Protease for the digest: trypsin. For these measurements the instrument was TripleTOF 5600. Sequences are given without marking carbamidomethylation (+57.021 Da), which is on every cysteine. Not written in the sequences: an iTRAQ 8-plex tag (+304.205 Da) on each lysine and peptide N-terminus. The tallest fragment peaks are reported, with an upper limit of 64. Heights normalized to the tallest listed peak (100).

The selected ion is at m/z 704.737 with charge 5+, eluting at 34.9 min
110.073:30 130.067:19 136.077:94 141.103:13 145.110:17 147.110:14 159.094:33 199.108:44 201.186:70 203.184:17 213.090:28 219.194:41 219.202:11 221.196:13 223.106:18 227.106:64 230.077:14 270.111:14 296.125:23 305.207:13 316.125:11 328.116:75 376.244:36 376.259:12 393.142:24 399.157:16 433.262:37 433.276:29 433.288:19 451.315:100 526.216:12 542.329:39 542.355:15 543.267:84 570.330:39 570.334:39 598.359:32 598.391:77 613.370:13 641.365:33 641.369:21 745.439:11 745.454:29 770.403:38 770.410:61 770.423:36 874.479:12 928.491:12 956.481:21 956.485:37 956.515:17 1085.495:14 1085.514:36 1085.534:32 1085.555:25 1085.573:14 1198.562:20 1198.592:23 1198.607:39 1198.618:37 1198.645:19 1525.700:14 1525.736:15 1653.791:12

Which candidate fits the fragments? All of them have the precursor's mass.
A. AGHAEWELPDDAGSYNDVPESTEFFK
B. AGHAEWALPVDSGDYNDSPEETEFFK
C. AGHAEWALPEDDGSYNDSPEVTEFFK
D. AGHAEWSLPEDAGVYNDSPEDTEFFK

The answer is A, AGHAEWELPDDAGSYNDVPESTEFFK.

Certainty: firm, 99%
Fragment annotation: 451.315: y1; 598.391: y2; 745.454: y3; 376.244: b1; 433.276: b2; 570.330: b3; 641.369: b4; 770.410: b5; 956.485: b6; 1085.534: b7; 543.267: b7++; 1198.618: b8; 1525.736: b11; 1653.791: b13; 542.329: a3; 613.370: a4; 928.491: a6; 230.077: internal ND; 328.116: internal PDD; 393.142: internal YND; 110.073: imm(H); 136.077: imm(Y); 159.094: imm(W)